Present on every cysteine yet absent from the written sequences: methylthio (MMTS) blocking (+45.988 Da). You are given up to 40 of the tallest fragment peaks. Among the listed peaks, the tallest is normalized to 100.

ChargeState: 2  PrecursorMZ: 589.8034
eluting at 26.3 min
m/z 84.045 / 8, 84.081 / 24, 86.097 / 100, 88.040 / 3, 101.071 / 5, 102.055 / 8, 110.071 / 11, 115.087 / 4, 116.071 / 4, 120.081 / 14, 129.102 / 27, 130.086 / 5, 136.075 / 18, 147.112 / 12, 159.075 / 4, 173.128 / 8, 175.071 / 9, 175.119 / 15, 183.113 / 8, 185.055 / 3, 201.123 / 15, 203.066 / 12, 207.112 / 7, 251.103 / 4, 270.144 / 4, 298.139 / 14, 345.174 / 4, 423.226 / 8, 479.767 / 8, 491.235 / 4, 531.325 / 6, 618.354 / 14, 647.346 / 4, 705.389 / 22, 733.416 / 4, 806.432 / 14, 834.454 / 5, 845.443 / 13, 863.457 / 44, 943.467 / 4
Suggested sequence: DSLGTSSGSLVR
Confidence: 0.99
Mods: none
Formula: C47H83N15O20
Error: -1.4 ppm
Matched intensity: 65%
From protein: Uncharacterized protein LOC108251946 (LOC108251946, A0A3Q0IQW1)
Species: Diaphorina citri
Precursor neutral mass: 1177.592 Da
Stretches of unproven order: D1-S2, G8-V11
Annotation: 86.097 [Imm-L/I], 88.040 [a1], 159.075 [int GT], 173.128 [int SL-CO], 175.071 [a2], 175.119 [y1], 183.113 [int SL-H2O], 185.055 [b2-H2O], 201.123 [int SL], 203.066 [b2], 298.139 [b3-H2O], 345.174 [int SGSL], 423.226 [y9-H2O++], 479.767 [y10-H2O++], 531.325 [y5], 618.354 [y6], 705.389 [y7], 806.432 [y8], 845.443 [y9-H2O], 863.457 [y9]

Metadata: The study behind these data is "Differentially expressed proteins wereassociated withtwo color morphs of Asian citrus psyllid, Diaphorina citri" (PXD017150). In terms of species, the sample is from Diaphorina citri. Digested with trypsin. Source instrument: Q Exactive.